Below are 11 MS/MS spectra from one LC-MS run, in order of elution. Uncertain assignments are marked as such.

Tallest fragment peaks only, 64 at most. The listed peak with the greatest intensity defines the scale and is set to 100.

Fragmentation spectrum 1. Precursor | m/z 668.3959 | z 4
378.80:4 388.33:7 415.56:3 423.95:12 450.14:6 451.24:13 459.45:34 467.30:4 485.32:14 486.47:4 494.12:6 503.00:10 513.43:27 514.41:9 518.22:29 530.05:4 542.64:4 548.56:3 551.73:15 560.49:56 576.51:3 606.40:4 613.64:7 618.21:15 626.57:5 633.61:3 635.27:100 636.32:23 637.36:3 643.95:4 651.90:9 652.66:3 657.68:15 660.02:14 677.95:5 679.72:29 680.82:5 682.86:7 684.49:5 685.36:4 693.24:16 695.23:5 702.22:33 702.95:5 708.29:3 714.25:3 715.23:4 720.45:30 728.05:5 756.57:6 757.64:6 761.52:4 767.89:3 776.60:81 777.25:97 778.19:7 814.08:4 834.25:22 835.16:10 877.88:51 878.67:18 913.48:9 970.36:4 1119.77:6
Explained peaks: 423.95: b(5)^2, 459.45: b(6)^2, 503.00: b(7)^2, 513.43: y(4), 514.41: y(4)+i, 518.22: y(11)^3, 560.49: b(8)^2, 618.21: b(3)-17, 635.27: b(3), 636.32: b(3)+i, 679.72: y(16)^3, 684.49: y(9)^2, 702.22: b(11)^2, 720.45: b(15)^3, 728.05: y(10)^2, 776.60: y(11)^2, 834.25: y(12)^2, 877.88: y(13)^2, 913.48: y(14)^2
ID: SDK(tmtpro)PNASDPSVPLK(tmtpro)IPLQR [99%]
Mass error: +6.9 ppm | Explained intensity: 60% | Backbone bonds with an ion: 9 of 18 | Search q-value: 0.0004

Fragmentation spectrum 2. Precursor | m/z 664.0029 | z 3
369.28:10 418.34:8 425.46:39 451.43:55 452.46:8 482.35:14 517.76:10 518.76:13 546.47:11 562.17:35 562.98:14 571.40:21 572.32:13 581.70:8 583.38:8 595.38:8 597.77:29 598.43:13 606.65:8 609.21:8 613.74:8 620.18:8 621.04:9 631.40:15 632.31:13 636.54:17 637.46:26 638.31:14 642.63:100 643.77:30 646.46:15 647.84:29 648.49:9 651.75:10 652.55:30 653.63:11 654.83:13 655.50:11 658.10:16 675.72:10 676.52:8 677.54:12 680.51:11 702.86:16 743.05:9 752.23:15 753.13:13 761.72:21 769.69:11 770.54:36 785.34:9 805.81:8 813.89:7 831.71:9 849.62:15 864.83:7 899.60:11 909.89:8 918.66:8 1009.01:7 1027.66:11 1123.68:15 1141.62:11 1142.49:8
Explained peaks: 425.46: y(4)^2, 451.43: y(1), 452.46: y(1)+i, 482.35: y(5)^2, 546.47: y(6)^2, 571.40: b(9)^2, 620.18: b(10)^2, 637.46: y(2), 638.31: y(2)+i, 658.10: prec-18^3, 677.54: b(11)^2, 770.54: b(12)^2, 805.81: y(10)^2, 849.62: y(4), 899.60: b(7), 1027.66: b(8), 1141.62: b(9), 1142.49: b(9)+i
ID: EHIMQM(ox)LQNPDWK(tmtpro) [55%] / EHIM(ox)QMLQNPDWK(tmtpro) [45%]

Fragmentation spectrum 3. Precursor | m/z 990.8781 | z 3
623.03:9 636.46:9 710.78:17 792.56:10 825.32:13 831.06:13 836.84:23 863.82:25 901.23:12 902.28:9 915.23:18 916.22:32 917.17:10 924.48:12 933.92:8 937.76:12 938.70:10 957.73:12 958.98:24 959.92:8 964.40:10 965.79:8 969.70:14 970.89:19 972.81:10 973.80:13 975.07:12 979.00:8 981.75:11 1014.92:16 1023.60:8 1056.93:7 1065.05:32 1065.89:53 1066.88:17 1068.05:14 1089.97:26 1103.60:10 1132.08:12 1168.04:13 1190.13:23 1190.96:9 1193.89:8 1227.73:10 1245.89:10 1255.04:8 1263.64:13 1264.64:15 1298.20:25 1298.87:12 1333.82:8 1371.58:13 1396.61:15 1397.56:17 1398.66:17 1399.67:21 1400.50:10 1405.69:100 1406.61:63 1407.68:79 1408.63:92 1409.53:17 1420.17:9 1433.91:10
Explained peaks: 623.03: y(10)^2, 636.46: y(5), 792.56: b(5), 863.82: b(11)^2, 1089.97: y(16)^2
ID: (tmtpro)-ASEAEMVSAIK(tmtpro)PPREEFLNSR at M+1 [50%]

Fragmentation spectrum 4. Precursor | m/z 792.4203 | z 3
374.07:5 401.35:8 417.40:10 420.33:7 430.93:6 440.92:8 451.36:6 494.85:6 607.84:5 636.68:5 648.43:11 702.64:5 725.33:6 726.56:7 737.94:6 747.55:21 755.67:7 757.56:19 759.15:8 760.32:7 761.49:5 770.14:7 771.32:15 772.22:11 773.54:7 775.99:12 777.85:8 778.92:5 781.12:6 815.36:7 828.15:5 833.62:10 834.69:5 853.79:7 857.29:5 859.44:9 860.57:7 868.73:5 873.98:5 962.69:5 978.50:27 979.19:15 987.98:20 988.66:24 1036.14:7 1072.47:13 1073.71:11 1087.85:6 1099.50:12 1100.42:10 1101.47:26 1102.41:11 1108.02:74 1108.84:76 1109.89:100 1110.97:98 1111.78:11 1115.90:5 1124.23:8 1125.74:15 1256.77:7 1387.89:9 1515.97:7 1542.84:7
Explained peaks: 401.35: y(3), 417.40: y(4)^2, 420.33: b(1), 494.85: b(7)^2, 648.43: b(4), 747.55: b(5), 833.62: y(4), 834.69: y(4)+i, 962.69: y(5), 978.50: y(14)^2, 987.98: b(12)^2, 988.66: b(7), 1101.47: b(14)^2, 1125.74: y(6), 1256.77: y(7), 1387.89: y(8), 1515.97: y(9), 1542.84: b(11)
ID: (tmtpro)-N(deam)GGNVLQMMYEK(tmtpro)PER [95%]
Mass error: +5.1 ppm | Explained intensity: 25% | Backbone bonds with an ion: 11 of 14 | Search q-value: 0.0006

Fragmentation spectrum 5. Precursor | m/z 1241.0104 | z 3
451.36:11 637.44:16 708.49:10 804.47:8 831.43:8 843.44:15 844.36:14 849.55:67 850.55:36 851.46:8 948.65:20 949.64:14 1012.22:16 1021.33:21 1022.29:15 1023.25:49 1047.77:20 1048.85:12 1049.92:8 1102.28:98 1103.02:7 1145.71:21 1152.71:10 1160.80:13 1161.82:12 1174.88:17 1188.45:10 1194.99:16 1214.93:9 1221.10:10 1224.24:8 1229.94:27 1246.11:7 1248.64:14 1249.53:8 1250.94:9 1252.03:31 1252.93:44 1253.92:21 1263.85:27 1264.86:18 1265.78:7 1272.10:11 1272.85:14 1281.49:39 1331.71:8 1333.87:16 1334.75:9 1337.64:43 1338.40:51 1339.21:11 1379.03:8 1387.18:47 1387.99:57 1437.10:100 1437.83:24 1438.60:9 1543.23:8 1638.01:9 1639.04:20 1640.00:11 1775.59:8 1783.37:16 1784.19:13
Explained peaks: 451.36: y(1), 637.44: y(3), 804.47: b(5), 849.55: y(5), 850.55: y(5)+i, 948.65: y(6), 949.64: y(6)+i, 1047.77: y(7), 1048.85: y(7)+i, 1145.71: b(16)^2 or b(9)-17, 1160.80: y(8), 1252.03: y(17)^2, 1281.49: b(19)^2, 1337.64: b(20)^2, 1387.18: b(21)^2, 1437.10: b(22)^2, 1543.23: b(24)^2
ID: (tmtpro)-AEAVESAQ(deam)AGDK(tmtpro)C(cam)DFTGTLIVVPDVSK(tmtpro) [45%]

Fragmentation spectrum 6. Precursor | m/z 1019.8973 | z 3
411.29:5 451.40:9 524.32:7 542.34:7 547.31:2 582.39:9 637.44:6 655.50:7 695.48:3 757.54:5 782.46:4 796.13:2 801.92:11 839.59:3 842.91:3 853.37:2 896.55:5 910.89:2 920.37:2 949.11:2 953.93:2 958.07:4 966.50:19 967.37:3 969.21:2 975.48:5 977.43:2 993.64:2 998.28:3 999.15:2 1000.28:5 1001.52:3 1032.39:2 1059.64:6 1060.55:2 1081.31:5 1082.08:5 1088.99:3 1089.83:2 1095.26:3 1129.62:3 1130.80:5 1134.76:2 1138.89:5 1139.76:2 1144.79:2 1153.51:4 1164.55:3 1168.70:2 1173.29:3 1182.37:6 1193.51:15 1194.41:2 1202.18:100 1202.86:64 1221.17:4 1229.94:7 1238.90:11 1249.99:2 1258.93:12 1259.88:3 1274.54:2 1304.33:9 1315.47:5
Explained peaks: 411.29: b(4)-18, 451.40: y(1), 542.34: b(5), 582.39: y(2), 637.44: b(6)-18, 655.50: b(6), 695.48: y(3), 782.46: y(4), 801.92: y(15)^3, 896.55: y(5), 966.50: y(11)-18^2 or a(9), 1000.28: b(15)^2, 1059.64: y(6), 1060.55: y(6)+i, 1182.37: b(18)^2, 1193.51: y(15)-18^2 or y(15)-17^2, 1202.18: y(15)^2, 1238.90: b(19)^2, 1258.93: y(16)^2, 1304.33: b(20)^2, 1315.47: y(17)^2
ID: SVLELIPELNEK(tmtpro)EEAYNSLMK(tmtpro) [99%]
Mass error: +3.3 ppm | Explained intensity: 57% | Backbone bonds with an ion: 9 of 20 | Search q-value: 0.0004

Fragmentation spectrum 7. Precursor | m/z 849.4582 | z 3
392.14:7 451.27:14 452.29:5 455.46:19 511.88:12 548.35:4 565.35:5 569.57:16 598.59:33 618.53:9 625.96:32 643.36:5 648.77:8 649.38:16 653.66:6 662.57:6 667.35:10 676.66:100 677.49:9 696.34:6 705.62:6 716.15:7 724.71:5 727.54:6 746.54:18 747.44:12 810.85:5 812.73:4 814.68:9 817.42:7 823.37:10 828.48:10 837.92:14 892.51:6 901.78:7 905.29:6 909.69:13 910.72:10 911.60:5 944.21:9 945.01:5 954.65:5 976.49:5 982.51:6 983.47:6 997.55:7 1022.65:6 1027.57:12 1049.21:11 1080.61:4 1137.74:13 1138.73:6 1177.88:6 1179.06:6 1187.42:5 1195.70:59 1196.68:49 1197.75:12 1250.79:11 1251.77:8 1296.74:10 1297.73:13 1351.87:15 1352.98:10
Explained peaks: 451.27: y(3), 452.29: y(3)+i, 455.46: b(5)^2, 511.88: b(6)^2, 569.57: b(7)^2, 598.59: y(9)^2, 618.53: b(3), 625.96: b(8)^2, 648.77: y(10)^2, 676.66: b(9)^2, 705.62: y(11)^2, 716.15: b(10)-18^2, 727.54: y(5), 746.54: b(4), 909.69: b(5), 1022.65: b(6), 1080.61: y(8)-18, 1137.74: b(7), 1138.73: b(7)+i, 1177.88: b(17)-18^2, 1195.70: y(9), 1196.68: y(9)+i, 1250.79: b(8), 1251.77: b(8)+i, 1296.74: y(10), 1351.87: b(9), 1352.98: b(9)+i
ID: (tmtpro)-TIVQYLDLTPNQEYLFER [99%]
Mass error: +5.4 ppm | Explained intensity: 63% | Backbone bonds with an ion: 9 of 17 | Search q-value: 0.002 | Cleavage: one end was not made by the enzyme

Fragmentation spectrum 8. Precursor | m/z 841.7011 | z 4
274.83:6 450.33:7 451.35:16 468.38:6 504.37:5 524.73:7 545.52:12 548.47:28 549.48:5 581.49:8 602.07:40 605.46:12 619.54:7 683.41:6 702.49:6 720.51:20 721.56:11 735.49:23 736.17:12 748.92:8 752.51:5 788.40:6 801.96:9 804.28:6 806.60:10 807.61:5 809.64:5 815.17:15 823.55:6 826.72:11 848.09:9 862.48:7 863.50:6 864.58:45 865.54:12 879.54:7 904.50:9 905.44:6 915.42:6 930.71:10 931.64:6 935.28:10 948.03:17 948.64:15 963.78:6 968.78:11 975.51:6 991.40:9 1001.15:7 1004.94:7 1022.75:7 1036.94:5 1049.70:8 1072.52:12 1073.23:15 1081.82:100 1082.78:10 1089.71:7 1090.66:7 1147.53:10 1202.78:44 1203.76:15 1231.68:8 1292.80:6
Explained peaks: 274.83: y(2)^2, 451.35: y(1), 545.52: b(7)^2, 548.47: y(2), 549.48: y(2)+i, 602.07: b(8)^2, 605.46: y(3), 702.49: y(4)-18, 720.51: y(4), 721.56: y(4)+i, 735.49: b(4), 748.92: y(11)^2, 826.72: b(13)-18^2, 848.09: y(13)^2, 864.58: b(5), 865.54: b(5)+i, 904.50: y(14)^2, 948.03: y(15)^2, 948.64: y(6), 1081.82: y(18)^2, 1089.71: b(7), 1202.78: b(8), 1203.76: b(8)+i
ID: (tmtpro)-MSLVEPQIPGISIPTDTSNMDLN(deam)GPK(tmtpro) [98%]
Mass error: +4.6 ppm | Explained intensity: 60% | Backbone bonds with an ion: 13 of 25 | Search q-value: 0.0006

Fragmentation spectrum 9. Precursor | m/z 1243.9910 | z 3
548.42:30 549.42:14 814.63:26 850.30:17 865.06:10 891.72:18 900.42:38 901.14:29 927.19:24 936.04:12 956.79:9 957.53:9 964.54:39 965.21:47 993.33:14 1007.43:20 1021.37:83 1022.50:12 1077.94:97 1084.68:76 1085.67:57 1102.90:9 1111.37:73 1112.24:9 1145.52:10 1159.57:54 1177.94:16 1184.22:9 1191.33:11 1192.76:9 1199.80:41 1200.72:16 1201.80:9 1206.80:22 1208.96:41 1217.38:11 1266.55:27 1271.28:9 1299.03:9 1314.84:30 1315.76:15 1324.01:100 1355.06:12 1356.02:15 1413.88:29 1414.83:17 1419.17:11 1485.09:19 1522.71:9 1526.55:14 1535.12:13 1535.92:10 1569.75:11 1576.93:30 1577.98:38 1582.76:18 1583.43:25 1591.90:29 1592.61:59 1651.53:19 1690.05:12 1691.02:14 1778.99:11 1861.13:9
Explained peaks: 814.63: b(8)^2, 850.30: b(9)^2, 964.54: b(12)^2, 1021.37: b(13)^2, 1077.94: b(14)^2, 1084.68: y(10), 1085.67: y(10)+i, 1159.57: b(15)^2, 1199.80: y(11), 1200.72: y(11)+i, 1208.96: b(16)^2, 1266.55: b(17)^2, 1314.84: y(12), 1315.76: y(12)+i, 1324.01: b(18)^2, 1413.88: y(13), 1414.83: y(13)+i, 1522.71: b(21)^2, 1576.93: y(14), 1690.05: y(15), 1691.02: y(15)+i
ID: (tmtpro)-EEFK(tmtpro)QEVEATAGLLYVDDPNWSGIGVVR [90%]
Mass error: -0.9 ppm | Explained intensity: 51% | Backbone bonds with an ion: 10 of 27

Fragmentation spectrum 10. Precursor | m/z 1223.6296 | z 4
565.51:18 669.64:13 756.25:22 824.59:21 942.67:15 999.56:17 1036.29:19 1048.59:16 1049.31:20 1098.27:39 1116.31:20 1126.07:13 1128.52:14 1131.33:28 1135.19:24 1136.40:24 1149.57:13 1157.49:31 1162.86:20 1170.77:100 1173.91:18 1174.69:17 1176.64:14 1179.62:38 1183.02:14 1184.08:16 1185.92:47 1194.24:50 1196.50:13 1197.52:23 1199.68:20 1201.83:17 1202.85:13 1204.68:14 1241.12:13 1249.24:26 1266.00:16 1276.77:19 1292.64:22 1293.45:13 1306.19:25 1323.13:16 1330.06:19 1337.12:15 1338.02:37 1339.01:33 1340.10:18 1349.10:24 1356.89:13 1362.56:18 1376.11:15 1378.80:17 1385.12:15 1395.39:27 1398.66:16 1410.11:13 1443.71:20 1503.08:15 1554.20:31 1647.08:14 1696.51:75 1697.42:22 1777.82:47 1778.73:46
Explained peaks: 565.51: y(2), 669.64: y(10)^2, 824.59: y(5), 1337.12: b(21)^2, 1338.02: y(10), 1339.01: y(10)+i, 1398.66: y(20)^2, 1777.82: b(26)^2
ID: (tmtpro)-SVDPTQTEYQGMIEIVEEGDM(ox)K(tmtpro)GEVYPFGIVGMANK(tmtpro) at M+1 [50%] / (tmtpro)-SVDPTQTEYQ(deam)GMIEIVEEGDM(ox)K(tmtpro)GEVYPFGIVGMANK(tmtpro) [10%] / (tmtpro)-SVDPTQ(deam)TEYQGMIEIVEEGDM(ox)K(tmtpro)GEVYPFGIVGMANK(tmtpro) [10%]

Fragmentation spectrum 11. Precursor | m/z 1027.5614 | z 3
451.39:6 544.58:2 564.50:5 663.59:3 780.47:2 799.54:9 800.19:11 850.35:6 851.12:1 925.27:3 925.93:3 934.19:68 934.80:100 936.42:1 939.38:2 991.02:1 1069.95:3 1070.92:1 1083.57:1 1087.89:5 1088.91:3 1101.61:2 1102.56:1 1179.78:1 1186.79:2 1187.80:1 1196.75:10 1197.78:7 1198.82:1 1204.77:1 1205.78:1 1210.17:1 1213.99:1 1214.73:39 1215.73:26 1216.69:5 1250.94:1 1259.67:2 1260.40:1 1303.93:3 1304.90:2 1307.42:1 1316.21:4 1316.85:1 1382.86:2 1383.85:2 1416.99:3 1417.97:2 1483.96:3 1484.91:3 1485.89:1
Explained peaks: 451.39: y(1), 564.50: y(2), 663.59: y(3), 799.54: y(12)^2, 850.35: y(13)^2, 925.27: y(15)-18^2, 934.19: y(15)^2, 1087.89: y(7), 1088.91: y(7)+i, 1101.61: b(10), 1102.56: b(10)+i, 1196.75: b(11)-18, 1197.78: b(11)-18+i, 1214.73: b(11), 1215.73: b(11)+i, 1416.99: y(24)^2
ID: TFITSDFMTGIPATPGNEIPVEVVLK(tmtpro) [90%]
Mass error: +4.8 ppm | Explained intensity: 53% | Backbone bonds with an ion: 9 of 25 | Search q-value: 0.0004

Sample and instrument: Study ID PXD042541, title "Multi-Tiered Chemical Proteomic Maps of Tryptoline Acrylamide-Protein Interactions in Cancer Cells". Organism: Homo sapiens. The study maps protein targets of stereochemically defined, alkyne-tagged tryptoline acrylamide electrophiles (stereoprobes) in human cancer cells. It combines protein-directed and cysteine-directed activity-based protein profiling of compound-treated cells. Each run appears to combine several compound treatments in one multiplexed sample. Human cancer cells treated with alkynylated stereoprobes; labelled proteins enriched and analysed by multiplexed chemoproteomic LC-MS/MS on Orbitrap Fusion/Eclipse. Experimental condition: strain: Ramos; material: cells. Peptides were generated by digestion with trypsin. Fragmentation was done with CID. Fragment masses are of low resolution, good to about 0.5 m/z.